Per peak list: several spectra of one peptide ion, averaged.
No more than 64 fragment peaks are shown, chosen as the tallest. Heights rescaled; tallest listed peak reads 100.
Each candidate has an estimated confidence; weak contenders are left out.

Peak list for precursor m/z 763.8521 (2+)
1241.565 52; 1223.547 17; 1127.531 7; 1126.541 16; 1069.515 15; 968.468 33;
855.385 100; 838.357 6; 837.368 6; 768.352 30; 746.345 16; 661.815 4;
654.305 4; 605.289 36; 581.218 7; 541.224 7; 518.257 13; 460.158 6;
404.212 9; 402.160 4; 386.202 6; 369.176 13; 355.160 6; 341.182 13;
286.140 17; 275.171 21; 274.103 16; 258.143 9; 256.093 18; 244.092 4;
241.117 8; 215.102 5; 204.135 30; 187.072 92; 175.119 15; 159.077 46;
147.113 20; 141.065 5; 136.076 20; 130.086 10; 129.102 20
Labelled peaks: 147.113 = y1+ +K; 204.135 = y2+ +G; 275.171 = y3+ +A; 404.212 = y4+ +E; 518.257 = y5+ +N; 605.289 = y6+ +S; 768.352 = y7+ +Y; 855.385 = y8+ +S; 968.468 = y9+ +I; 1069.515 = y10+ +T; 1126.541 = y11+ +G; 1241.565 = y12+ +N[Deamidated]; 187.072 = b2+ +DA; 286.140 = b3+ +V; 129.102 = y1-H2O+; 130.086 = y1-NH3+; 386.202 = y4-H2O+; 837.368 = y8-H2O+; 838.357 = y8-NH3+; 1223.547 = y12-H2O+; 661.815 = y13-H2O++; 541.224 = b6-H2O+; 654.305 = b7-H2O+; 159.077 = a2+; 258.143 = a3+; 215.102 = internal VN[Deamidated]; 244.092 = internal NE; 256.093 = internal N[Deamidated]GT-H2O; 274.103 = internal N[Deamidated]GT; 402.160 = internal SNEA; 136.076 = Y immonium; 1127.531 = y11+ iso1
Best match: DAVN[Deamidated]GTISYSNEAGK
P(correct): 99%
Molecular formula: C63H99N17O27 | Matched intensity: 89% | Residues whose order the peaks leave open: D1-A2

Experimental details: The origin of the sample is Escherichia coli. The technique used to fragment the peptides was HCD.